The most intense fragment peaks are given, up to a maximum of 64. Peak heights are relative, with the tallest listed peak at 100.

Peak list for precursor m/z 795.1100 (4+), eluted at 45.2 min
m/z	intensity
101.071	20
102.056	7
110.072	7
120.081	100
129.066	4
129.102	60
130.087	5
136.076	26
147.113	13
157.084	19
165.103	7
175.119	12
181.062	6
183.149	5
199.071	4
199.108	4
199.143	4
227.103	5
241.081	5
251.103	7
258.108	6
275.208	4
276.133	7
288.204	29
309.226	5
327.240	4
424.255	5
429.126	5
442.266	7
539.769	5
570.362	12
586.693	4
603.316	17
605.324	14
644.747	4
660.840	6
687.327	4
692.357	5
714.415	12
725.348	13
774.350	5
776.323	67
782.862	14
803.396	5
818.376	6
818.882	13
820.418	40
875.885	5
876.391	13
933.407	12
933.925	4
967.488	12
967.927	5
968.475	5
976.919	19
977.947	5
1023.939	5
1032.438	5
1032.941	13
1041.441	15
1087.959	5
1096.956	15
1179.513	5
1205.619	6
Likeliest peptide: KVVDYSQFQ(deam)ESDDADEDYGRDSGPPTKK, probability 65%; KVVDYSQFQESDDADEDYGRDSGPPTKK at M+1, probability 30%
A deamidated peptide is hard to tell from a heavier isotope of the unmodified one.
Precursor neutral mass: 3176.411 Da
What each peak is for the first candidate: 101.071 imm Q; 102.056 imm E; 120.081 imm F; 129.102 y1-H2O; 130.087 y1-NH3; 136.076 imm Y; 147.113 y1; 199.108 int(PT); 199.143 int(VV); 251.103 int(YS); 275.208 y2; 276.133 int(QF); 309.226 b3-H2O; 327.240 b3; 424.255 b4-H2O; 442.266 b4; 539.769 b9-H2O(2+); 570.362 y5; 603.316 y11(2+); 605.324 b5; 660.840 y12(2+); 692.357 b6; 714.415 y7; 725.348 y13(2+); 774.350 y14-NH3(2+); 782.862 y14(2+); 803.396 b7-NH3; 818.376 y15(2+); 820.418 b7; 875.885 y16(2+); 933.407 y17(2+); 967.488 b8; 967.927 y18-H2O(2+); 976.919 y18(2+); 1032.438 y19-H2O(2+); 1032.941 y19-NH3(2+); 1041.441 y19(2+); 1096.956 b19(2+); 1179.513 y21(2+); 1205.619 y11

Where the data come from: The sample was prepared from Homo sapiens. Sample details: material: peripheral blood mononuclear cells; treatment: untreated control; extract: cytoplasmic proteins; method: LC-MS/MS, Q Exactive. The digest was prepared with trypsin. Spectra were acquired by HCD fragmentation.